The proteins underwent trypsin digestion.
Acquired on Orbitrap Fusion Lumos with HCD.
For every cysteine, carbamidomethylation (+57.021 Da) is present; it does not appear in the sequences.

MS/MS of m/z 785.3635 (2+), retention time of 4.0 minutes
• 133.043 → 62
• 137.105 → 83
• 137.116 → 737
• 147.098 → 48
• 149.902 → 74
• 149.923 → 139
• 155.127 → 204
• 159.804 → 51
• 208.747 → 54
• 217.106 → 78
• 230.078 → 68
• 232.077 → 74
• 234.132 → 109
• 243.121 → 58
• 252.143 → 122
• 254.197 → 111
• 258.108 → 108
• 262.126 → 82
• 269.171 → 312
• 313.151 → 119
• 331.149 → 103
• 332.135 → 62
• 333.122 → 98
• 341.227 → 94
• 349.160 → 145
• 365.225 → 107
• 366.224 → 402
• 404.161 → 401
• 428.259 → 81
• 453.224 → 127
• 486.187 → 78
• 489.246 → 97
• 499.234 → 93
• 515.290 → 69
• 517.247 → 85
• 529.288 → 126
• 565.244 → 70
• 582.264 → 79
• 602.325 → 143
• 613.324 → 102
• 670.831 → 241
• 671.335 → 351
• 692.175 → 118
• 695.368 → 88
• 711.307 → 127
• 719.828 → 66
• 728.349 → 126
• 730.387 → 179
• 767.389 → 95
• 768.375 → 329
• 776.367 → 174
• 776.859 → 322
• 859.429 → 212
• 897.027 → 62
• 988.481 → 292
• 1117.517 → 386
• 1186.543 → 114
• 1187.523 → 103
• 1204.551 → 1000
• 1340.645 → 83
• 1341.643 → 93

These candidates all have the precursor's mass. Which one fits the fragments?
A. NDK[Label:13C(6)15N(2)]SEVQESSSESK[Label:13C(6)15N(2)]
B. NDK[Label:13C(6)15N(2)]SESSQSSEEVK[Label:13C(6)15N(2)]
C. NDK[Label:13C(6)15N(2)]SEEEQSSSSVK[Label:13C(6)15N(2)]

Select C (NDK[Label:13C(6)15N(2)]SEEEQSSSSVK[Label:13C(6)15N(2)]).

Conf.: confident
Matched peaks: y1-H2O 137.116 | y1 155.127 | b2 230.078 | internal DK[Label:13C(6)15N(2)] 252.143 | y2 254.197 | internal EQ 258.108 | y3 341.227 | b3-NH3 349.160 | y4 428.259 | b4 453.224 | y5 515.290 | b5-NH3 565.244 | b5 582.264 | y6 602.325 | y12++ 670.831 | y12++ isotope 671.335 | b6 711.307 | y13-NH3++ 719.828 | y13++ 728.349 | y7 730.387 | p-H2O++ 776.367 | p-NH3++ 776.859 | y8 859.429 | y9 988.481 | y10 1117.517 | y11-H2O 1186.543 | y11-NH3 1187.523 | y11 1204.551 | y12 1340.645 | y12 isotope 1341.643